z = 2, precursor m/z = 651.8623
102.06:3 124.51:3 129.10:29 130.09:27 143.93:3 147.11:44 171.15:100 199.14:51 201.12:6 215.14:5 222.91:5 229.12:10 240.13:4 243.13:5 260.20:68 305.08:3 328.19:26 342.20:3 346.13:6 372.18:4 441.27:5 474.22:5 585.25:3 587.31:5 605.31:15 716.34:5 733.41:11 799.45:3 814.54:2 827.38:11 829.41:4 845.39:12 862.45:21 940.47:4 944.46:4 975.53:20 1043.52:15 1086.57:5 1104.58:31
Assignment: VVELEKTEDIK, near certain
Molecular formula: C57H99N13O21
Monoisotopic mass: 1301.7078 Da
Precursor error: +1.7 ppm
Share of listed intensity explained: 89%
Backbone bonds with an ion: 8 of 10
Source protein: 60S ribosomal protein L20 (SMACR_04642, A0A8S8ZD50)
Position in protein: 100-110
Labelled peaks: 147.11 is y1, 260.20 is y2, 605.31 is y5, 733.41 is y6, 862.45 is y7, 975.53 is y8, 1104.58 is y9, 199.14 is b2, 328.19 is b3, 441.27 is b4, 799.45 is b7, 1043.52 is b9, 129.10 is y1-H2O, 130.09 is y1-NH3, 587.31 is y5-H2O, 1086.57 is y9-H2O, 171.15 is a2, 201.12 is int VE-CO, 215.14 is int EL-CO, 229.12 is int VE, 243.13 is int EL, 342.20 is int VEL, 346.13 is int TED, 372.18 is int ELE, 474.22 is int KTED, 102.06 is Imm-E

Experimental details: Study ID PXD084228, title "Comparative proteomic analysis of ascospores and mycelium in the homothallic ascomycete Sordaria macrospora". In terms of species, the sample is from Sordaria macrospora. Sample conditions: genotype: wild type; medium: SWG medium. The proteins were cleaved with trypsin. Note that the data were acquired on Q Exactive HF with HCD fragmentation.